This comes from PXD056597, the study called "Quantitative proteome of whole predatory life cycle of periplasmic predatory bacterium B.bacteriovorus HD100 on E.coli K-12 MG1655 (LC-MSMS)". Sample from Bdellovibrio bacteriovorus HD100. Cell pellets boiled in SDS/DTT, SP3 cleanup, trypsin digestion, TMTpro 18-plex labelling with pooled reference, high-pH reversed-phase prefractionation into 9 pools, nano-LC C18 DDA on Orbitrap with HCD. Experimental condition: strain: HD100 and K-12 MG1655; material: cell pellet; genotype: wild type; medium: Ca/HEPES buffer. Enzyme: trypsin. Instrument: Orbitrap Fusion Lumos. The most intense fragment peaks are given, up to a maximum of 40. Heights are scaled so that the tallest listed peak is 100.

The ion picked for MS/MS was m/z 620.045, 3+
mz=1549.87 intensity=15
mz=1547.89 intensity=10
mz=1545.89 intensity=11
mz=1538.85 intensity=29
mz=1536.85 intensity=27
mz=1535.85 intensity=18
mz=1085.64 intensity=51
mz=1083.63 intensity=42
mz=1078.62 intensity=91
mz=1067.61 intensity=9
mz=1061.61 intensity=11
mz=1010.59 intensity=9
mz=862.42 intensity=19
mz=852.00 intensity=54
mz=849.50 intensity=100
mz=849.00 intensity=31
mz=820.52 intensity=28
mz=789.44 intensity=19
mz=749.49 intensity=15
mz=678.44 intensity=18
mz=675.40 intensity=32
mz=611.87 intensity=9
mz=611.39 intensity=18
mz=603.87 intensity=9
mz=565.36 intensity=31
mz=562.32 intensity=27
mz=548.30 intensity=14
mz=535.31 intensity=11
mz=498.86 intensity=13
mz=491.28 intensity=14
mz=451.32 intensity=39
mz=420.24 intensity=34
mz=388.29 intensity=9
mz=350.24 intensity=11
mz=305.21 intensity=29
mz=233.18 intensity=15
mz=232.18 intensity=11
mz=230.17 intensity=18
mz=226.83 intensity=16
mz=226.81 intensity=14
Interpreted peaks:
tag ion	305.21
y1	451.32
y3²⁺	498.86
b3	548.30
b6	862.42
Possible sequences:
1. (+304.21)-GADNAEIK(+304.21)K(+304.21) (very likely)
Theoretical neutral mass: 1857.1141 Da; Explained intensity: 12%; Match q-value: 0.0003; Source protein: Adventurous gliding motility protein U (agmU, Q6MMZ1); Position in protein: 545-553; Protein's organism: Bdellovibrio bacteriovorus